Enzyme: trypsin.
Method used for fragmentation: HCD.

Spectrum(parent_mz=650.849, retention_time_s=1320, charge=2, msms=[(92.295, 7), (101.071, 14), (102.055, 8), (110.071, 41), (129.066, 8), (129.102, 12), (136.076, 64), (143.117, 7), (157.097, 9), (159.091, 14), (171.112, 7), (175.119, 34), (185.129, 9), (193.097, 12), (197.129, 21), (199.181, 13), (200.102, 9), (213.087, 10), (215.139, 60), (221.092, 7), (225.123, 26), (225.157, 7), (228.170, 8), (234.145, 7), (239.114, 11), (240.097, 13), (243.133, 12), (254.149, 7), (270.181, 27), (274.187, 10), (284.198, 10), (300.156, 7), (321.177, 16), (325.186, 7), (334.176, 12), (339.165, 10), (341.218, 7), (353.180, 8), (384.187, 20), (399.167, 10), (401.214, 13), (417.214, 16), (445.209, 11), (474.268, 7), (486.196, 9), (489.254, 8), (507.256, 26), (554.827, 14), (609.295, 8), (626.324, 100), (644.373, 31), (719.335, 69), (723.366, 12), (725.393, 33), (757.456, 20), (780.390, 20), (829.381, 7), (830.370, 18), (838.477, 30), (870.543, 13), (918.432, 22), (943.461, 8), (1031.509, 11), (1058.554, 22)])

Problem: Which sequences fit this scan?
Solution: VGIIAQPDWSSK, 0.98

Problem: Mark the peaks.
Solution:
- y2 +SK, 234.145
- y3 +S, 321.177
- y4 +W, 507.256
- y6 +PD, 719.335
- y8 +AQ, 918.432
- y9 +I, 1031.509
- b2 +VG, 157.097
- b3 +I, 270.181
- y7-H2O, 829.381
- y7-NH3, 830.370
- a2, 129.102
- int GII, 284.198
- int PDW, 399.167
- int PDWS, 486.196
- imm(Q), 101.071
- imm(W), 159.091
Likely co-fragmented peptide: ELGYLVPQPER, 2+, precursor 650.85. Ions: y1 175.119, b2 243.133, b3 300.156, y3 401.214, y5 626.324, y6 725.393, y7 838.477